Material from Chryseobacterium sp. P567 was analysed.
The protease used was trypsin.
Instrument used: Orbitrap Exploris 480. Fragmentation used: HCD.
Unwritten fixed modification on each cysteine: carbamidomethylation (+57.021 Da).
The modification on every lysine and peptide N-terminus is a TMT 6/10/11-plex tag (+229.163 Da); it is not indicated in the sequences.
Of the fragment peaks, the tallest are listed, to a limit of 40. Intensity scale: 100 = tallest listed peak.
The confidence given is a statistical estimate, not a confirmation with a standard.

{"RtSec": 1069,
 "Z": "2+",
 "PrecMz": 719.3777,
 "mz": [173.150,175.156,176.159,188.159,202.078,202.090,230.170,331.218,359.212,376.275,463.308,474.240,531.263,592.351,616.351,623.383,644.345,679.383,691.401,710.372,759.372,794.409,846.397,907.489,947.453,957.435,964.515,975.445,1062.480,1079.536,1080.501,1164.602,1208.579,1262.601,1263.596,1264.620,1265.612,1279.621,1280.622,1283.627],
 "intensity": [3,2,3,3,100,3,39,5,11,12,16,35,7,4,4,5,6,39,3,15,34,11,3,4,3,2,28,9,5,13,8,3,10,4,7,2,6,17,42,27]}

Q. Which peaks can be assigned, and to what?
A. 230.170 [cleaved tag]; 331.218 [a1]; 359.212 [b1]; 376.275 [y1]; 463.308 [y2]; 474.240 [b2]; 531.263 [b3]; 592.351 [y3]; 616.351 [a4]; 644.345 [b4]; 679.383 [y4]; 710.372 [parent-H2O 2+]; 759.372 [b5]; 794.409 [y5]; 846.397 [b6]; 907.489 [y6]; 947.453 [a7]; 957.435 [b7-H2O]; 964.515 [y7]; 975.445 [b7]; 1062.480 [b8]; 1079.536 [y8]

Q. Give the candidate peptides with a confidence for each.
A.
- EDGLDSESK (99%)

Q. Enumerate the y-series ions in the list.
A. y1, y2, y3, y4, y5, y6, y7 and y8.

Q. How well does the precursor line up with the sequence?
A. m/z (calc) = 719.3773; error = +0.6 ppm.